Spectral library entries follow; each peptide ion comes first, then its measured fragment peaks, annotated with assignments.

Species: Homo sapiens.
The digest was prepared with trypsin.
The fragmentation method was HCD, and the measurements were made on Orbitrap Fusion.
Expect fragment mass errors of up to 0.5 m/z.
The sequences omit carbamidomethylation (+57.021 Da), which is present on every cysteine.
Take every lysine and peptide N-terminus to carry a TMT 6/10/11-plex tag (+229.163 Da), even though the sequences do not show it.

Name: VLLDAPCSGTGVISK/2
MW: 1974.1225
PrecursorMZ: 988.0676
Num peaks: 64
173.16 5
175.12 5
230.17 83
248.12 6
258.19 7
301.28 28 a1+
313.29 4
328.32 5
329.27 45 b1+
330.30 7
376.37 31 y1+
377.29 5 y1+ M+1
402.23 7
414.32 8 a2+
442.40 46 b2+
443.34 6 b2+ M+1
463.37 35 y2+
489.41 4 y8++
491.54 5
504.37 4
527.48 6 a3+
555.46 18 b3+
556.44 4 b3+ M+1
576.46 23 y3+
598.48 4
601.50 9
602.38 6
631.45 6
641.58 5
659.39 6
669.49 6
670.48 100 b4+
671.49 17 b4+ M+1
675.46 7 y4+
713.57 6 a5+
732.50 12 y5+
733.57 5 y5+ M+1
741.52 41 b5+
742.48 5 b5+ M+1
754.34 4
772.49 4
827.70 4
833.63 7 y6+
890.60 14 y7+
891.48 7 y7+ M+1
942.97 5
959.56 4 y8-H2O+
977.66 13 y8+
979.21 5 precursor-H2O++
1017.15 5
1137.67 9 y9+
1234.76 44 y10+
1235.73 7 y10+ M+1
1300.73 6 b11+
1305.79 27 y11+
1306.84 5 y11+ M+1
1399.89 5 b12+
1420.78 11 y12+
1533.95 8 y13+
1647.03 5 y14+
1817.17 5
1818.08 6
1820.11 4
1821.10 6
Posterior probability: 99%